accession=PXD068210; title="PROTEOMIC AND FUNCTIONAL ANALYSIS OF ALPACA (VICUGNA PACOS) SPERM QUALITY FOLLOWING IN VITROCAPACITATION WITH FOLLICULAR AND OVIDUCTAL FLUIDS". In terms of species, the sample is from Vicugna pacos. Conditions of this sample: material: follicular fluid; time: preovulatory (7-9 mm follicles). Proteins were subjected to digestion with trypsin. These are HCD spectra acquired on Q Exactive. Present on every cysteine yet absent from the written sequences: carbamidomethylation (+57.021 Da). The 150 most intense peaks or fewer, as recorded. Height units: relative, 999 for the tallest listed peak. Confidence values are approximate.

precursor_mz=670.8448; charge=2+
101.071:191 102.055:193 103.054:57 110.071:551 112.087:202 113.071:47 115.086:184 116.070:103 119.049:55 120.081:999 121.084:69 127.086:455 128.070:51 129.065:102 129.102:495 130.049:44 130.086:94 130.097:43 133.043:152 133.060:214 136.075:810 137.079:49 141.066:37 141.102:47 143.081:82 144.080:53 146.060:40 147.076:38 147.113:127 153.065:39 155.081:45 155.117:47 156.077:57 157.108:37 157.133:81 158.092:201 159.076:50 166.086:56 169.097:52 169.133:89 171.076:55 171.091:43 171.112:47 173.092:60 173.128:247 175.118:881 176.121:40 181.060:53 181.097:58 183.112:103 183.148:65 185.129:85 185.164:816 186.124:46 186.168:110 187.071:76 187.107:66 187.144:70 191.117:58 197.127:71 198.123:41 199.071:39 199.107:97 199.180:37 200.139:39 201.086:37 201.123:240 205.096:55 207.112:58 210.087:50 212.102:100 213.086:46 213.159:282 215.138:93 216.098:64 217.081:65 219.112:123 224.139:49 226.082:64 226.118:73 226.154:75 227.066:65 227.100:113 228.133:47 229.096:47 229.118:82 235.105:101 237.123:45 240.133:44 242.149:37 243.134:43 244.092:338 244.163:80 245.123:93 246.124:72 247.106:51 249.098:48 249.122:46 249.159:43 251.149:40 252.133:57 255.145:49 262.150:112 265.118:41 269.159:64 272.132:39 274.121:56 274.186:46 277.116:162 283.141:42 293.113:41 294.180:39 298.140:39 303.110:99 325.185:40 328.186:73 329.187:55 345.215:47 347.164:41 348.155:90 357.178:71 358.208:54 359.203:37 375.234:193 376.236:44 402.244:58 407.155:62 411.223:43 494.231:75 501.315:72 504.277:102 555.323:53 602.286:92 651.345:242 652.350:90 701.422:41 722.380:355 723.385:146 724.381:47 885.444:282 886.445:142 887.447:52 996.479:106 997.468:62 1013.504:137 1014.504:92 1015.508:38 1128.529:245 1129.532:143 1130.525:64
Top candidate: VLDQYAFELSR, confident, 99%
Modified residues: none | Molecular formula: C61H93N15O19 | Calculated mass: 1339.6772 Da | Mass error: -1.6 ppm | Explained intensity: 57% | Bond coverage: 9 of 10 | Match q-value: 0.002 | Protein: Vitamin D-binding protein (GC, A0ABM5E801) | Protein's organism: Vicugna pacos | Precursor neutral mass: 1339.675 Da
Fragment assignments: y(1) 175.118 | y(2) 262.150 | y(3) 375.234 | y(4) 504.277 | y(5) 651.345 | y(6) 722.380 | y(7) 885.444 | y(8) 1013.504 | y(9) 1128.529 | b(2) 213.159 | b(3) 328.186 | y(1)-H2O 157.108 | y(1)-NH3 158.092 | y(2)-NH3 245.123 | y(3)-NH3 358.208 | y(8)-NH3 996.479 | b(5)-NH3 602.286 | a(2) 185.164 | LS-CO internal 173.128 | LS-H2O internal 183.112 | AF-CO internal 191.117 | LS internal 201.123 | YA-CO internal 207.112 | EL-CO internal 215.138 | DQ-CO internal 216.098 | AF internal 219.112 | LD internal 229.118 | YA internal 235.105 | EL internal 243.134 | DQ internal 244.092 | FE-CO internal 249.122 | FE internal 277.116 | AFE internal 348.155 | LDQ internal 357.178 | DQY internal 407.155 | immonium Q 101.071 | immonium E 102.055 | immonium R-NH3 112.087 | immonium F 120.081 | immonium Y 136.075 | immonium F M+1 121.084 | immonium Y M+1 137.079 | y(1) M+1 176.121 | a(2) M+1 186.168 | y(3) M+1 376.236 | y(5) M+1 652.350 | y(6) M+1 723.385 | y(6) M+2 724.381 | y(7) M+1 886.445 | y(7) M+2 887.447 | y(8) M+1 1014.504 | y(8) M+2 1015.508 | y(9) M+1 1129.532